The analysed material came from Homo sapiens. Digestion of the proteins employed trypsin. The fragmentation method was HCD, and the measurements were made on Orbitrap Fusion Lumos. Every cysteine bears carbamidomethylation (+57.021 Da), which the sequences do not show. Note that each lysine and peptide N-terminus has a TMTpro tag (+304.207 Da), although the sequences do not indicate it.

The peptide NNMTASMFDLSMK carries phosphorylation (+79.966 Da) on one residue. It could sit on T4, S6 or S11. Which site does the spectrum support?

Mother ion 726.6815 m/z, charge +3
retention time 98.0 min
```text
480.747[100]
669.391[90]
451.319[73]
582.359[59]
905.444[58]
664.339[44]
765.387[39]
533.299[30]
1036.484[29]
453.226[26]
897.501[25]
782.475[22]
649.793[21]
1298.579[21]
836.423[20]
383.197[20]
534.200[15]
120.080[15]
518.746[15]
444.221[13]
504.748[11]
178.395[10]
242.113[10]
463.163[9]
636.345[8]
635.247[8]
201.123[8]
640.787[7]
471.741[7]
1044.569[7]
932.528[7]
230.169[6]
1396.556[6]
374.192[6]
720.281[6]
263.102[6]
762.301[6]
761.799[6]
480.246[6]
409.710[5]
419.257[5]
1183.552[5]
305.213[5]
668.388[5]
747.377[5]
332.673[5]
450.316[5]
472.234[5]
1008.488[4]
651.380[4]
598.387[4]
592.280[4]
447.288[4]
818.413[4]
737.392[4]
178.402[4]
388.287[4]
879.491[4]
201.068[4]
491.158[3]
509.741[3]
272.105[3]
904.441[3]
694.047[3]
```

A modification at S6 accounts for b4 at 765.387 and b5 at 836.423, whereas one at T4 does not. On the basis of y3 at 669.391, y4 at 782.475 and y5 at 897.501, the site that fits is S6, not S11. Site: S6. Peptide: NNMTAS[+79.9663]MFDLSMK.

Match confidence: near certain
Marked peaks:
120.080  imm F
201.123  LS internal
263.102  FD internal
305.213  cleaved tag
419.257  b1
451.319  y1
533.299  b2
582.359  y2
636.345  a3
651.380  y3-H2O
664.339  b3
669.391  y3
737.392  a4
747.377  b4-H2O
765.387  b4
782.475  y4
818.413  b5-H2O
836.423  b5
879.491  y5-H2O
897.501  y5
905.444  b6-H3PO4
1036.484  b7-H3PO4
1044.569  y6
1183.552  b8-H3PO4
1298.579  b9-H3PO4
1396.556  b9